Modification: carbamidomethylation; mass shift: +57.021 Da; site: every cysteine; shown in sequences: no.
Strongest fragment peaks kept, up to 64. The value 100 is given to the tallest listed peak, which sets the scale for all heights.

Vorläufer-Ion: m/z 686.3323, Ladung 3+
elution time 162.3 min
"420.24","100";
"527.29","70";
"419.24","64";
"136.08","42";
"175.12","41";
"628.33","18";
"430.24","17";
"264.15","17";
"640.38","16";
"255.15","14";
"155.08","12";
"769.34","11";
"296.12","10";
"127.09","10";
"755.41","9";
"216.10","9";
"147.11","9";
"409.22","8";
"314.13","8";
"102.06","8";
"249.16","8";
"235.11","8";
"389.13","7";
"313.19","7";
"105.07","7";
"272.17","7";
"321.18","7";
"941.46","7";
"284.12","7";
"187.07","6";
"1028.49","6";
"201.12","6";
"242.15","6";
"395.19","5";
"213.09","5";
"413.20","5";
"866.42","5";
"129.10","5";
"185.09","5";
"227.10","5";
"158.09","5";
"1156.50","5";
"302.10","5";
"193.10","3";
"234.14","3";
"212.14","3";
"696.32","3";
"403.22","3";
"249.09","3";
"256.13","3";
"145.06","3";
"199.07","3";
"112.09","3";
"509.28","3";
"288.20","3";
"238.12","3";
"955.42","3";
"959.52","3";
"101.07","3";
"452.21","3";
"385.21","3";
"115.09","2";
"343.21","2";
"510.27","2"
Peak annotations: y1+ +R (175.12); y2+ +P (272.17); y3+ +A (343.21); y4+ +S (430.24); y5+ +P (527.29); y5++ (264.15); y6+ +L (640.38); y7+ +D (755.41); y9+ +GE (941.46); y10+ +S (1028.49); b2+ +GP (155.08); b3+ +E (284.12); b7+ (696.32); b9+ +IG (866.42); y1-NH3+ (158.09); y2-NH3+ (255.15); y5-H2O+ (509.28); y5-NH3+ (510.27); a2+ (127.09); a3+ (256.13); internal SG (145.06); internal PS (185.09); internal GE (187.07); internal TV (201.12); internal PD (213.09); internal PE (227.10); internal PDT-H2O (296.12); internal GED (302.10); internal PDT (314.13); internal SGED (389.13); internal PDTV (413.20); imm. E (102.06); imm. R-NH3 (112.09); imm. Y (136.08)
Leading candidate: GPEPDTVIGYSGEDLPSAPR (99%)
Elemental formula: C89H137N23O33 | Share of listed intensity explained: 54% | Cleavages seen: 13 of 19 | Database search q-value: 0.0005 | Protein's organism: Felis catus | Precursor neutral mass: 2055.975 Da

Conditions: Taxon: Felis catus. Sample details: material: brain tissue; health: healthy. The proteins had been digested by trypsin. The fragmentation method was HCD, and the measurements were made on Q Exactive HF.